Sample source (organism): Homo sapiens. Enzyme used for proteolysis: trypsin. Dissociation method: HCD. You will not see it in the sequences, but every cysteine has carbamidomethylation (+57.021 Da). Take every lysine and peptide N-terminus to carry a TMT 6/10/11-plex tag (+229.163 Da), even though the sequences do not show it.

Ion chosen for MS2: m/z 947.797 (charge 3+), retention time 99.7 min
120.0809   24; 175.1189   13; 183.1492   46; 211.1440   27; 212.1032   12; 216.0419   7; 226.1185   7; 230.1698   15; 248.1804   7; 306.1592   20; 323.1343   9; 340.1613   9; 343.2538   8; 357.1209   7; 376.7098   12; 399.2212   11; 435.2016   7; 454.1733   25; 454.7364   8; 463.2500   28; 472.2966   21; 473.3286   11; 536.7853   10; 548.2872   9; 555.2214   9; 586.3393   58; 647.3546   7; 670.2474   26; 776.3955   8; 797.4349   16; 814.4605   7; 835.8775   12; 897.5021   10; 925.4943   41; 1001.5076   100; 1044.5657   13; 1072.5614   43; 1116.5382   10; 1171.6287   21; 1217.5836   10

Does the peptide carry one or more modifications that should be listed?
Yes. To be listed: phosphorylation on Y11.

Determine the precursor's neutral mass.
The value is 2840.369 Da, the product of (m/z − 1.00728) and 3.

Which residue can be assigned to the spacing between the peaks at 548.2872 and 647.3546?
The interval measures 99.0674 and matches valine (V), residue mass 99.0684.

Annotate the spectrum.
ion	m/z
y1+	175.1189
y2+	306.1592
y3+	435.2016
y4+	548.2872
y5+	647.3546
y6+	776.3955
y8+	1001.5076
y9+	1116.5382
y10+	1217.5836
y13++	835.8775
b1+	343.2538
b2+	472.2966
b3+	586.3393
b5+	797.4349
b6+	925.4943
b7+	1072.5614
b8+	1171.6287
a6+	897.5021
a7+	1044.5657
int PL-CO	183.1492
int PL	211.1440
int NP	212.1032
int PQ	226.1185
int PNQ	340.1613
int LY[+79.9663]	357.1209
int PLY[+79.9663]	454.1733
int PLY[+79.9663]T	555.2214
int PLY[+79.9663]TD	670.2474
imm F	120.0809
imm Y(ph)	216.0419
intact tag	230.1698

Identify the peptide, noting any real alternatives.
1. IENPNQFVPLY[+79.9663]TDPQEVLEMR: 98%

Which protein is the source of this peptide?
Beta-adducin (ADD2, P35612), residues 479 to 499.

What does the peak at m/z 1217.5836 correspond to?
What appears at m/z 1217.5836 is y10+, namely the last 10 residues (TDPQEVLEMR), charge 1+.

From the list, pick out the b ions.
b1, b2, b3, b5, b6, b7 and b8.

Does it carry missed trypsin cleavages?
None present.